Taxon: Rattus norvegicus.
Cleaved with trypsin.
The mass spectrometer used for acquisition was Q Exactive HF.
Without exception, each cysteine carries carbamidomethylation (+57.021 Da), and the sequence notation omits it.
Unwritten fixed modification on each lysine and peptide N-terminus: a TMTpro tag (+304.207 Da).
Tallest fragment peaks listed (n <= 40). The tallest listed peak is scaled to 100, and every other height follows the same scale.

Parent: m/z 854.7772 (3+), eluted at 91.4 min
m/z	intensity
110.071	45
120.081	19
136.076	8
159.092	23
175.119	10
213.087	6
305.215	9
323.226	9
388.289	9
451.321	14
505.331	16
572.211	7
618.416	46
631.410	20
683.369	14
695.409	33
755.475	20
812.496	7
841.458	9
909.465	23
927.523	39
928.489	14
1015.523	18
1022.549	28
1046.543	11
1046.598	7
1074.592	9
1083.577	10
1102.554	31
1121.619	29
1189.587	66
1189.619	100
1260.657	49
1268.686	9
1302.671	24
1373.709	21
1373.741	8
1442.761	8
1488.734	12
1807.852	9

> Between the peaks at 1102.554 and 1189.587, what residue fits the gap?
Gap 87.033: serine (S), residue mass 87.032.

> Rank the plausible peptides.
SLLHGDFDALSSSSGLFSYVR (secure, 99%)

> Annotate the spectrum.
110.071 = imm H, 120.081 = imm F, 136.076 = imm Y, 175.119 = y1, 305.215 = cleaved tag, 505.331 = b2, 618.416 = b3, 755.475 = b4, 812.496 = b5, 841.458 = y7, 927.523 = b6, 928.489 = y8, 1015.523 = y9, 1046.598 = a7, 1074.592 = b7, 1102.554 = y10, 1189.587 = y11, 1189.619 = b8, 1260.657 = b9, 1302.671 = y12, 1373.709 = y13, 1373.741 = b10, 1442.761 = b11-H2O, 1488.734 = y14, 1807.852 = y17